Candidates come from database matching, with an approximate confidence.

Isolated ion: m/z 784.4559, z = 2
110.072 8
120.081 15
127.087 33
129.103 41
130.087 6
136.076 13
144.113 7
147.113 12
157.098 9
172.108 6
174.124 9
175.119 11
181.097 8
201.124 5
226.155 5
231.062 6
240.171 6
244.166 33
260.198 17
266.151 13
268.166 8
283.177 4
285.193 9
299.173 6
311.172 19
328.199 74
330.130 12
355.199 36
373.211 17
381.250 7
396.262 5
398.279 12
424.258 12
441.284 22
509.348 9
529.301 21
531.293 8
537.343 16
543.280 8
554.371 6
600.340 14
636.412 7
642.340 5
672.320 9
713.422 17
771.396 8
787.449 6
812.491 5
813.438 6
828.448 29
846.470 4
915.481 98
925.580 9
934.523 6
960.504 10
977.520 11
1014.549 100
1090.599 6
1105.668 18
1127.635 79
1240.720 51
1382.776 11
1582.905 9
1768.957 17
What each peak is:
- 129.10: a2+
- 130.09: y1-NH3+
- 147.11: y1+
- 157.10: b2+
- 226.16: y2-H2O+
- 244.17: y2+
- 285.19: int K[Carbamyl]L
- 311.17: b3-NH3+
- 328.20: b3+
- 355.20: y3-H2O+
- 373.21: y3+
- 398.28: int K[Carbamyl]LL
- 424.26: b4-NH3+
- 441.28: b4+
- 529.30: y5+
- 537.34: b5-NH3+
- 554.37: b5+
- 600.34: y6+
- 636.41: b6-NH3+
- 713.42: y7+
- 828.45: y8+
- 915.48: y9+
- 1014.55: y10+
- 1127.64: y11+
- 1240.72: y12+
Suggested sequence: GVK[Carbamyl]LLVSDLAGVEPK [probable]
Elemental formula: C70H122N18O22 | Intensity explained: 67% | Cleavages seen: 12 of 14 | Observed mass: 1566.897 Da

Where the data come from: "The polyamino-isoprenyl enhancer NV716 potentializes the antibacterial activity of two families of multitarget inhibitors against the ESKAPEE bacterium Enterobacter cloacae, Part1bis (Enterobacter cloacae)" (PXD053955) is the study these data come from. The sample was obtained from Enterobacter cloacae. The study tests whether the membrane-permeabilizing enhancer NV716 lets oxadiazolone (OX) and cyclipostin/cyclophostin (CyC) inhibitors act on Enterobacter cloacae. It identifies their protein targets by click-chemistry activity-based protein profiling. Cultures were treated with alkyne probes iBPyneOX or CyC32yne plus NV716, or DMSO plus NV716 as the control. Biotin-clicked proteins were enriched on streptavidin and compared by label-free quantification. Sample details: strain: ATCC 23355; material: cell lysate; extract: streptavidin enrichment of click-labelled proteins. The proteins were cleaved with trypsin. Measurements were performed with Q Exactive Plus as the instrument. Fragment m/z values are singly charged equivalents where a charge could be assigned, and as recorded otherwise.